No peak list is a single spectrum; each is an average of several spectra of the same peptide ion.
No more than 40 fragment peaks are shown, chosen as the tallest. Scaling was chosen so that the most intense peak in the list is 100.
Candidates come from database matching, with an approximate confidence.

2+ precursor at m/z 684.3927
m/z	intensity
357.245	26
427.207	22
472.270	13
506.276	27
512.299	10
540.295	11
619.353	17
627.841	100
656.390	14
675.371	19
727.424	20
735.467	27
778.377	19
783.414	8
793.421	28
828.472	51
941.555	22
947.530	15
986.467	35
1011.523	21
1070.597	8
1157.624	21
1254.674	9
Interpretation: IPSEITAALDPIK
Confidence in the match: 0.99
PTMs: none
Molecular formula: C62H106N14O20
Calculated mass: 1366.7708 Da
Share of listed intensity explained: 69%
Cleavages seen: 10 of 12
Organism: Zea mays
Order taken from the database: P11-K13
Explained peaks:
357.245	26	y3
427.207	22	int. PSEI
472.270	13	y4
506.276	27	unknown
512.299	10	a5
540.295	11	b5
619.353	17	unknown
627.841	100	y12²⁺
656.390	14	y6
675.371	19	parent-H2O²⁺
727.424	20	y7
735.467	27	unknown
778.377	19	unknown
783.414	8	b8
793.421	28	unknown
828.472	51	y8
941.555	22	y9
947.530	15	unknown
986.467	35	unknown
1011.523	21	b10
1070.597	8	y10
1157.624	21	y11
1254.674	9	y12

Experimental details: The analysed material came from Zea mays. Fragmentation technique: CID.